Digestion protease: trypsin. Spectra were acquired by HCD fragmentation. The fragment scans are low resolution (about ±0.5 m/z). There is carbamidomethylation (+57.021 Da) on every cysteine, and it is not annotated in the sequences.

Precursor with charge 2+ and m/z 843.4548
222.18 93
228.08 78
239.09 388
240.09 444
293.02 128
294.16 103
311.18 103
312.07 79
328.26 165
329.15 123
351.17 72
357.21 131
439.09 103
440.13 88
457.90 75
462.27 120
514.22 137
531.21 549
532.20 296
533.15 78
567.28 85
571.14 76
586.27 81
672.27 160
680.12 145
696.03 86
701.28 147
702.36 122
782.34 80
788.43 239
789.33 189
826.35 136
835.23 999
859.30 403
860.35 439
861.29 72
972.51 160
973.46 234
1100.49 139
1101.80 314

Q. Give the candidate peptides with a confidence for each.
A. QKAEEQIASGIPMKR
Reliability: confident, 99%

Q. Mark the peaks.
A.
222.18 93 n/a
228.08 78 n/a
239.09 388 b2-H2O
240.09 444 b2-NH3
293.02 128 n/a
294.16 103 n/a
311.18 103 b3-NH3
312.07 79 n/a
328.26 165 b3
329.15 123 n/a
351.17 72 n/a
357.21 131 n/a
439.09 103 b4-H2O
440.13 88 n/a
457.90 75 n/a
462.27 120 n/a
514.22 137 y4-NH3
531.21 549 y4
532.20 296 n/a
533.15 78 n/a
567.28 85 n/a
571.14 76 n/a
586.27 81 b5
672.27 160 n/a
680.12 145 y12^2+
696.03 86 n/a
701.28 147 y6
702.36 122 n/a
782.34 80 n/a
788.43 239 y7
789.33 189 n/a
826.35 136 n/a
835.23 999 parent-NH3^2+
859.30 403 y8
860.35 439 n/a
861.29 72 n/a
972.51 160 y9
973.46 234 n/a
1100.49 139 y10
1101.80 314 n/a